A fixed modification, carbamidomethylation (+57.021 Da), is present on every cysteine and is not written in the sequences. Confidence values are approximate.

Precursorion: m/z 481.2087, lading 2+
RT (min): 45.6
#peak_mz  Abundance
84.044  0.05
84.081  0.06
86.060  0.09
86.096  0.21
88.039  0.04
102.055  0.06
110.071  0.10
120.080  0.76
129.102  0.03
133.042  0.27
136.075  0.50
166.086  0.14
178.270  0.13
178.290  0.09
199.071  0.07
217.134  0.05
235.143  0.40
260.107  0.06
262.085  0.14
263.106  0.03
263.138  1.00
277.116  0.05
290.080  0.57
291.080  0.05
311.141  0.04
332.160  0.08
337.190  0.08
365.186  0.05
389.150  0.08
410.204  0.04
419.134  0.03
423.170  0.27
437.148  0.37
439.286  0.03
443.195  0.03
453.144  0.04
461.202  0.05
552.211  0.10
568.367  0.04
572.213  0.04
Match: YVCEFPF
Confidence: 70%
Runners-up: none of these (prob. 30%)
Matched peaks: 263.138 -> b2 | 120.080 -> imm F | 290.080 -> internal-CE | 136.075 -> imm Y | 235.143 -> a2 | 437.148 -> internal-CEF | 423.170 -> b3 | 133.042 -> imm C(cam) | 166.086 -> y1 | 262.085 -> internal-CE-28 | 552.211 -> b4 | 389.150 -> internal-VCE | 102.055 -> imm E | 260.107 -> internal-VC | 277.116 -> internal-EF | 84.044 -> imm E-18 | 410.204 -> y3

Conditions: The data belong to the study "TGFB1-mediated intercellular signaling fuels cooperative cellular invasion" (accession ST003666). Sample source (organism): Homo sapiens. Protease: trypsin. Mass spectrometer Thermo Orbitrap Fusion Lumos Tribrid, fragmentation HCD.